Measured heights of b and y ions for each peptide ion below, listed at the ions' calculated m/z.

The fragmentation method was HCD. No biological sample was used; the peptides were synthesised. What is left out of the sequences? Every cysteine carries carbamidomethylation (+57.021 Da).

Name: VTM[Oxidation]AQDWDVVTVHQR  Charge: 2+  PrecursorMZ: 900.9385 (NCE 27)
[
175.119: 202 (y1),
303.178: 344 (y2),
348.159: 202 (b3),
419.196: 212 (b4),
440.236: 1000 (y3),
539.305: 252 (y4),
547.254: 303 (b5),
640.353: 858 (y5),
662.281: 252 (b6),
727.363: 131 (y12 2+),
739.421: 636 (y6),
800.880: 384 (y13 2+),
838.489: 515 (y7),
848.361: 192 (b7),
851.404: 303 (y14 2+),
953.516: 667 (y8),
963.388: 263 (b8),
1062.456: 172 (b9),
1139.596: 717 (y9),
1254.623: 748 (y10),
1262.572: 91 (b11),
1382.681: 354 (y11),
1453.718: 485 (y12),
1498.699: 81 (b13)
]

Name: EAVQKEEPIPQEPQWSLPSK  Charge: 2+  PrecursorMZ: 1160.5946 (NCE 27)
[
300.155: 48 (b3),
331.198: 714 (y3),
428.214: 95 (b4),
444.282: 95 (y4),
531.314: 143 (y5),
556.309: 48 (b5),
685.352: 238 (b6),
717.393: 48 (y6),
814.394: 571 (b7),
942.504: 381 (y8),
946.991: 143 (y16 2+),
1011.021: 95 (y17 2+),
1024.531: 714 (b9),
1060.555: 48 (y18 2+),
1071.547: 95 (y9),
1296.658: 1000 (y11),
1378.685: 190 (b12),
1506.795: 428 (y13),
1635.838: 95 (y14),
1764.880: 95 (y15),
1989.992: 95 (b17)
]

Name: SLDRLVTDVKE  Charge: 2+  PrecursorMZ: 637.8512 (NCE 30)
[
148.060: 30 (y1),
201.123: 30 (b2),
276.155: 370 (y2),
316.150: 10 (b3),
375.224: 310 (y3),
450.743: 60 (b8 2+),
472.251: 20 (b4),
480.280: 30 (y8 2+),
490.251: 20 (y4),
500.277: 10 (b9 2+),
564.325: 30 (b10 2+),
585.336: 40 (b5),
591.298: 50 (y5),
684.404: 120 (b6),
690.367: 10 (y6),
785.452: 40 (b7),
803.451: 10 (y7),
900.479: 1000 (b8),
999.547: 650 (b9),
1127.642: 20 (b10)
]

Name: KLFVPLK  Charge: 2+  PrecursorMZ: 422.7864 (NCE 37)
[
147.113: 380 (y1),
242.186: 70 (b2),
260.197: 200 (y2),
357.250: 1000 (y3),
389.255: 40 (b3),
456.318: 80 (y4),
488.323: 200 (b4),
585.376: 20 (b5),
603.386: 40 (y5),
716.471: 30 (y6)
]

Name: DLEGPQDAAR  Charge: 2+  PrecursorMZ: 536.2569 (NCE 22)
[
175.119: 40 (y1),
229.118: 690 (b2),
246.156: 50 (y2),
317.193: 60 (y3),
329.169: 110 (y6 2+),
357.680: 110 (y7 2+),
358.161: 330 (b3),
415.182: 120 (b4),
422.201: 610 (y8 2+),
432.220: 110 (y4),
478.743: 40 (y9 2+),
560.279: 20 (y5),
640.294: 10 (b6),
657.331: 320 (y6),
714.353: 1000 (y7),
843.396: 400 (y8),
897.395: 10 (b9)
]

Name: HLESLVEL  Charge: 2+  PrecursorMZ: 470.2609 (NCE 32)
[
132.102: 1000 (y1),
251.150: 440 (b2),
261.145: 50 (y2),
380.193: 130 (b3),
404.714: 70 (b7 2+),
467.225: 270 (b4),
580.309: 630 (b5),
679.377: 520 (b6),
808.420: 280 (b7)
]

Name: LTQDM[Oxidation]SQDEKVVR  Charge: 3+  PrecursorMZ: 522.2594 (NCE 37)
[
175.119: 901 (y1),
215.139: 417 (b2),
251.179: 66 (y4 2+),
274.187: 736 (y2),
315.700: 176 (y5 2+),
373.214: 55 (y6 2+),
373.256: 956 (y3),
437.243: 66 (y7 2+),
458.225: 55 (b4),
480.759: 549 (y8 2+),
501.351: 604 (y4),
554.277: 363 (y9 2+),
611.790: 571 (y10 2+),
630.393: 813 (y5),
675.820: 132 (y11 2+),
726.343: 176 (y12 2+),
745.420: 1000 (y6),
873.479: 396 (y7),
960.511: 857 (y8),
1107.546: 88 (y9),
1222.573: 154 (y10)
]

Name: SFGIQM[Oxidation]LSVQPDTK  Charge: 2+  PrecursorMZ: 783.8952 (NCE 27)
[
147.113: 40 (y1),
235.108: 80 (b2),
248.160: 200 (y2),
292.129: 350 (b3),
363.187: 30 (y3),
405.213: 120 (b4),
460.240: 1000 (y4),
533.272: 50 (b5),
581.792: 190 (y10 2+),
588.299: 180 (y5),
638.334: 40 (y11 2+),
666.845: 70 (y12 2+),
680.307: 80 (b6),
687.367: 130 (y6),
740.379: 40 (y13 2+),
774.399: 450 (y7),
793.391: 100 (b7),
880.423: 30 (b8),
887.483: 250 (y8),
979.492: 50 (b9),
1034.519: 310 (y9),
1107.550: 140 (b10),
1162.577: 270 (y10),
1275.661: 20 (y11),
1332.683: 80 (y12)
]

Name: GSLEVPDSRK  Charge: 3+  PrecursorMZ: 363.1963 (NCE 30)
[
145.061: 130 (b2),
147.113: 30 (y1),
195.627: 130 (y3 2+),
301.666: 1000 (y5 2+),
303.214: 10 (y2),
351.201: 100 (y6 2+),
390.246: 610 (y3),
415.722: 40 (y7 2+),
472.264: 20 (y8 2+),
505.273: 270 (y4),
602.326: 990 (y5),
701.394: 120 (y6),
830.437: 50 (y7)
]

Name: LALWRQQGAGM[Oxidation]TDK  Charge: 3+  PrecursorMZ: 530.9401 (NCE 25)
[
147.113: 20 (y1),
185.128: 330 (b2),
298.213: 50 (b3),
448.759: 10 (b7 2+),
554.264: 140 (y10 2+),
567.244: 40 (y5),
638.281: 30 (y6),
647.304: 570 (y11 2+),
695.303: 60 (y7),
703.846: 1000 (y12 2+),
739.364: 440 (y13 2+)
]

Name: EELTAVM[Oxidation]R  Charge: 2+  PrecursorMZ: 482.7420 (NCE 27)
[
175.119: 70 (y1),
259.092: 380 (b2),
297.157: 120 (y5 2+),
322.154: 230 (y2),
353.699: 130 (y6 2+),
372.177: 60 (b3),
421.223: 480 (y3),
492.260: 840 (y4),
593.308: 1000 (y5),
706.392: 500 (y6),
835.434: 20 (y7)
]